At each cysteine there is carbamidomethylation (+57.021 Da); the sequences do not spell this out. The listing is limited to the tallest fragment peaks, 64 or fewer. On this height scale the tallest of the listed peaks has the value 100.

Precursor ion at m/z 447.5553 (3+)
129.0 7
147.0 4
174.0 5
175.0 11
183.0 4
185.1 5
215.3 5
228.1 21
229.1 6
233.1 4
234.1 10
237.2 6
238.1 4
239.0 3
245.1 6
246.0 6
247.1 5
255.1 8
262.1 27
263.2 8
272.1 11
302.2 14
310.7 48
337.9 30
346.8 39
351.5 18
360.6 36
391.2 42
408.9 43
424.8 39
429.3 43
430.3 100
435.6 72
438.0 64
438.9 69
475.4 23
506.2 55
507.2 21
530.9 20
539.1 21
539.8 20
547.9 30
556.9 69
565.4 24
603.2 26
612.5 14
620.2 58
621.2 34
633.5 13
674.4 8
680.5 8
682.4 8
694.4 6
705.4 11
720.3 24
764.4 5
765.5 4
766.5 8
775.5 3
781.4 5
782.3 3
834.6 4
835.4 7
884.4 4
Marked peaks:
175.0	y1
262.1	y2
391.2	y3
506.2	y4
620.2	y5
310.7	y5^2+
884.4	y7
556.9	y9^2+
228.1	b2
720.3	b6
360.6	b6^2+
475.4	b8^2+
539.8	b9^2+
245.1	y2-NH3
603.2	y5-NH3
547.9	y9-H2O^2+
530.9	b9-H2O^2+
Peptide: VKVETYNDESR isolated at M+1
Conf.: probable, 90%
Other candidates: EAEPPPVEAM[Oxidation]VR, outside chance, 5%
PTMs: none | Chemical formula: C56H90N16O22 | Monoisotopic mass: 1338.6416 Da | Share of listed intensity explained: 38% | Stretches of unproven order: V1-K2, V3-E4, T5-Y6

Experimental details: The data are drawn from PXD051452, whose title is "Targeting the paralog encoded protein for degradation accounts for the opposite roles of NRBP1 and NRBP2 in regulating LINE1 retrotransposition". Species: Homo sapiens. CHAPS lysis, anti-NRBP1/2 or IgG immunoprecipitation on Protein G Dynabeads, 4–12% Bis-Tris gel, in-gel trypsin digestion; nanoLC C18 on LTQ Orbitrap XL (TOP5) or Orbitrap Elite (TOP25), data-dependent acquisition. Sample conditions: strain: MCF-7; material: cells; extract: immunoprecipitate, in-gel trypsin digest. Proteins were digested with trypsin. Fragments were measured at unit resolution, so match them within 0.5 m/z.